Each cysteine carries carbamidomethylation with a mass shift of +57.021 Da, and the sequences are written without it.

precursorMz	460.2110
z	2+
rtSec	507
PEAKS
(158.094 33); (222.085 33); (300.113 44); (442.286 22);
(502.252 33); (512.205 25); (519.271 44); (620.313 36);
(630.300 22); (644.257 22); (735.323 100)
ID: SPDTQDTR
Match confidence: confident
Mods: none
Formula: C35H58N12O17
Monoisotopic mass: 918.4043 Da
Mass error: +3.4 ppm
Explained intensity: 73%
Measured neutral mass: 918.407 Da
Assignments:
mz,ion
519.271,y_4
620.313,y_5
735.323,y_6
300.113,b_3
644.257,b_6
158.094,y_1-NH3
512.205,b_5-NH3

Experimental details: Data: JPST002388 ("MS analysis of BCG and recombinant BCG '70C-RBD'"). Experimental condition: organism: Mycobacterium bovis BCG; medium: Sauton medium; extract: SDS-PAGE gel band, in-gel trypsin digest. The peptides result from digestion with trypsin. Data acquired on TripleTOF 5600.